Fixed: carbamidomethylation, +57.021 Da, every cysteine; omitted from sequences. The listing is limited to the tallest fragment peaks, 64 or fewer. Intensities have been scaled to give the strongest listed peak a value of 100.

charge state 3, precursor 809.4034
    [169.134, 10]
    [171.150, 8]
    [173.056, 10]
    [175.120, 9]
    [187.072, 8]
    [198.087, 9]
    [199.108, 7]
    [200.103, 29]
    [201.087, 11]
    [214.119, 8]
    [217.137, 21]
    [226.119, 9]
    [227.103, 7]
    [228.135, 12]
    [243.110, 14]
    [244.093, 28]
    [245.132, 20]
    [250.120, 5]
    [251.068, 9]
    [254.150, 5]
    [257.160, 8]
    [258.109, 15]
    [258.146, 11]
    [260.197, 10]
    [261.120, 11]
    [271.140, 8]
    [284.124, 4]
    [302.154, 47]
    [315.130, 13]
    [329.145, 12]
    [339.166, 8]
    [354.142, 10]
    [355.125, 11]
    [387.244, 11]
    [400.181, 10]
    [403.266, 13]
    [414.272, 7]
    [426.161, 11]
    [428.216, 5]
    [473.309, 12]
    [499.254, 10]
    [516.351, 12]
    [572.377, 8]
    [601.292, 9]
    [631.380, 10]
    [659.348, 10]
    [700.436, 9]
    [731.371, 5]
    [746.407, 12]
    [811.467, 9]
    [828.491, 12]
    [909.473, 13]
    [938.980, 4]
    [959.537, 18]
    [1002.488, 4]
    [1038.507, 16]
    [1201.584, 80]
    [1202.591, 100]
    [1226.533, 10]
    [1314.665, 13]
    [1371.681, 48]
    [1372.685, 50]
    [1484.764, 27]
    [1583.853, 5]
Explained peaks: 173.06 [b2] | 214.12 [AAA internal] | 228.14 [GAV internal] | 244.09 [b3] | 257.16 [y2-H2O] | 258.11 [AEG internal] | 258.15 [y2-NH3] | 271.14 [AQA internal] | 315.13 [DAQ internal] | 329.15 [AAEG internal] | 354.14 [b4-H2O] | 355.13 [b4-NH3] | 403.27 [y3] | 426.16 [b5-NH3] | 516.35 [y4] | 601.29 [y9++] | 631.38 [y5] | 746.41 [y6] | 909.47 [y7] | 1038.51 [y8] | 1201.58 [y9] | 1202.59 [y9 M+1] | 1314.67 [y10] | 1371.68 [y11] | 1372.69 [y11 M+1] | 1484.76 [y12] | 1583.85 [y13]
Sequences that fit:
#1 GDAQAAAEGAVLGLYEYDDLKQK via the M+1 peak [strong, 90%]
Mods: none; Intensity explained: 58%

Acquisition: The sample is from Homo sapiens. Fragmentation technique: HCD.